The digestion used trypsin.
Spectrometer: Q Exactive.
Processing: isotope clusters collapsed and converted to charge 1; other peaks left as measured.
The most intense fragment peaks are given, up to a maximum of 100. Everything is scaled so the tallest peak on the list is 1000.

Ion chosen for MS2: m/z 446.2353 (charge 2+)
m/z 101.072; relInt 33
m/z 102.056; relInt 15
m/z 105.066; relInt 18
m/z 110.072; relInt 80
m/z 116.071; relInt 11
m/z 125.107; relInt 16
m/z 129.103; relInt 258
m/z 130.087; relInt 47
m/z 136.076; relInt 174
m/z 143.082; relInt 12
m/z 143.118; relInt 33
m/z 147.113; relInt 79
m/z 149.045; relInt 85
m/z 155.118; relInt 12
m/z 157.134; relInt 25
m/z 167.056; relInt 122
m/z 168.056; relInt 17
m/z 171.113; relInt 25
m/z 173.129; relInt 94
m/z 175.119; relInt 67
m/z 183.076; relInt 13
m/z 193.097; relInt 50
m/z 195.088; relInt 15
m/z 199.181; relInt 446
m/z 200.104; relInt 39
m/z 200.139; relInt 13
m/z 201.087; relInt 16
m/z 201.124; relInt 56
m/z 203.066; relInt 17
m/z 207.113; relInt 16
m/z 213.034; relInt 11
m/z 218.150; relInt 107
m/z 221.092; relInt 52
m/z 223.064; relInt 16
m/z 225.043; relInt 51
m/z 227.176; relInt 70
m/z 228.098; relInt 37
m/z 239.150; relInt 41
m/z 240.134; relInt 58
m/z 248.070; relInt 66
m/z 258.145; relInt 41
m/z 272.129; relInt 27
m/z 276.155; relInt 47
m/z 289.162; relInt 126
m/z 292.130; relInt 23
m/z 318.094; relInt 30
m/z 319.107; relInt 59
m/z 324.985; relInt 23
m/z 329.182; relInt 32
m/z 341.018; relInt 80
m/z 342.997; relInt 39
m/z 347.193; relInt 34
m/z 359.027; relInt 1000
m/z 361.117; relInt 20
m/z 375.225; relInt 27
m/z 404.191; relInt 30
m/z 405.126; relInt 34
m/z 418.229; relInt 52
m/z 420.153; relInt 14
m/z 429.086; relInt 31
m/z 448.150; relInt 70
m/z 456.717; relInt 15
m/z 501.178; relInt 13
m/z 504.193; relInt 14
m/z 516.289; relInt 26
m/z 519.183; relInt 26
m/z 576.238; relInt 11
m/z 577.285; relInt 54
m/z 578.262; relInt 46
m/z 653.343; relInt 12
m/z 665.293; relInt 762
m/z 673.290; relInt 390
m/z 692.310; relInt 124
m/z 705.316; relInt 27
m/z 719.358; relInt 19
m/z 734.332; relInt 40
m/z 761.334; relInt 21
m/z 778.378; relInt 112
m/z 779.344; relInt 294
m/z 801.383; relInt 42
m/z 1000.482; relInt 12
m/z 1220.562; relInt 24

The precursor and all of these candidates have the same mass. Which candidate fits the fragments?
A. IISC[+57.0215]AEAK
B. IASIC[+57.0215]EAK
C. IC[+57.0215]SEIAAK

A = IISC[+57.0215]AEAK. Looking at matched b and y ions, we get 8 for A, 4 for B and 3 for C.

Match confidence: firm
What each peak is:
| m/z | ion |
|---|---|
| 665.293 | y6 |
| 199.181 | a2 |
| 129.103 | y1-H2O |
| 778.378 | y7 |
| 218.150 | y2 |
| 147.113 | y1 |
| 227.176 | b2 |
| 448.150 | internal SC[+57.0215]AE |
| 319.107 | internal SC[+57.0215]A |
| 201.124 | y2-NH3 |
| 418.229 | y4 |
| 130.087 | y1-NH3 |
| 578.262 | y5 |
| 347.193 | y3 |
| 329.182 | y3-H2O |
| 361.117 | internal C[+57.0215]AE |
| 102.056 | immonium E |
| 200.139 | y2-H2O |